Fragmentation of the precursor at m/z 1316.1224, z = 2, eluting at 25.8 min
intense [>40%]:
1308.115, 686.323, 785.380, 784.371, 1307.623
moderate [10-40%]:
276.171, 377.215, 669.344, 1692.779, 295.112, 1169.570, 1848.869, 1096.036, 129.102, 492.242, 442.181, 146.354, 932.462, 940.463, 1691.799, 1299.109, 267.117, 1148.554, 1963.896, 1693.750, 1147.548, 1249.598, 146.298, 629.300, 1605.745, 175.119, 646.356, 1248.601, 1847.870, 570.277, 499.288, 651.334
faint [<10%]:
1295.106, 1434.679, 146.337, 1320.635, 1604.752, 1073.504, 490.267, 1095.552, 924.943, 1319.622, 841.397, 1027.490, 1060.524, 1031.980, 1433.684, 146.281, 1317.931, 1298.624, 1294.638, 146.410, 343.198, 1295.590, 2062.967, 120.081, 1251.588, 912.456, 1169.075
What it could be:
#1 MYFKVDGVSGNNATSQFVGHDTTR, probability 0.99
Molecular formula: C113H171N33O38S
Monoisotopic mass: 2630.2183 Da
Mass error: +4.5 ppm
Explained intensity: 67%
Bond coverage: 20 of 23
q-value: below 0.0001
Protein match: Small ribosomal subunit protein eS1 (rps3ae, Q6LZG0)
Protein's organism: Methanococcus maripaludis
Neutral mass: 2630.230 Da
Order not fixed by the main ion series: M1-Y2, G10-N11, F17-V18
Identified fragments: 175.119 [y(1)]; 276.171 [y(2)]; 377.215 [y(3)]; 492.242 [y(4)]; 629.300 [y(5)]; 686.323 [y(6)]; 932.462 [y(8)]; 1060.524 [y(9)]; 1147.548 [y(10)]; 1248.601 [y(11)]; 1319.622 [y(12)]; 1433.684 [y(13)]; 1604.752 [y(15)]; 1847.870 [y(18)]; 1169.075 [y(22)^2]; 295.112 [b(2)]; 442.181 [b(3)]; 570.277 [b(4)]; 669.344 [b(5)]; 784.371 [b(6)]; 841.397 [b(7)]; 940.463 [b(8)]; 1027.490 [b(9)]; 651.334 [b(5)-H2O]; 1295.590 [b(12)-NH3]; 267.117 [a(2)]; 1307.623 [parent-NH3^2]; 343.198 [internal KVD]; 490.267 [internal FKVD]; 120.081 [immonium F]; 1148.554 [y(10) 13C]; 1249.598 [y(11) 13C]; 1308.115 [parent-NH3^2 13C]; 1320.635 [y(12) 13C]; 1434.679 [y(13) 13C]; 1605.745 [y(15) 13C]; 1848.869 [y(18) 13C]

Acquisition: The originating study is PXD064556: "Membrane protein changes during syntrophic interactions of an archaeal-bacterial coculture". The study covers Nitratidesulfovibrio vulgaris str. Hildenborough and Methanococcus maripaludis S2. Sample details: treatment: monoculture; material: whole cells; medium: CCMA medium, anaerobic, 37 °C; time: stationary phase. Digestion enzyme: trypsin. The peptide ions were fragmented by HCD; the mass spectrometer was Orbitrap Exploris 480.